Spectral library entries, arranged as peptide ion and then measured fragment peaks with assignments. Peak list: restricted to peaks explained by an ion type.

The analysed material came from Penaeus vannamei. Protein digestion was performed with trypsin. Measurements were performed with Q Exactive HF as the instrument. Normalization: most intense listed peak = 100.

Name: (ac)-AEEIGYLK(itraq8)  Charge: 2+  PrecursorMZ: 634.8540
102.0552: 35 imm E
136.0756: 58 imm Y
243.0970: 65 b2+
372.1388: 61 b3+
451.3141: 100 y1+
485.2235: 13 b4+
542.2428: 9 b5+
564.3984: 35 y2+
727.4591: 10 y3+
784.4825: 41 y4+
Confidence in the match: 99%

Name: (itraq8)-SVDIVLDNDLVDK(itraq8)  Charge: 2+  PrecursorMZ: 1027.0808
392.2411: 23 b1+
451.3131: 100 y1+
566.3423: 17 y2+
606.3380: 51 b3+
719.4236: 26 b4+
778.5052: 7 y4+
818.4915: 24 b5+
931.5926: 8 b6+
1007.5663: 8 y6+
1046.6068: 11 b7+
1235.6917: 7 y8+
1275.6644: 8 b9+
Confidence in the match: 99%

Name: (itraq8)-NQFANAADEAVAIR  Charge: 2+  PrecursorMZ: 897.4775
175.1190: 100 y1+
359.2399: 16 y3+
419.2527: 64 b1+
519.3174: 15 a2+
529.3481: 25 y5+
547.3124: 40 b2+
658.3887: 64 y6+
666.3890: 12 a3+
694.3812: 22 b3+
765.4214: 13 b4+
844.4539: 13 y8+
879.4506: 84 b5+
888.9626: 35 prec-NH3++
1029.5321: 18 y10+
1100.5737: 25 y11+
1136.5586: 12 b8+
1247.6589: 24 y12+
1375.7034: 15 y13+
1489.7421: 51 b12-NH3+
Confidence in the match: 99%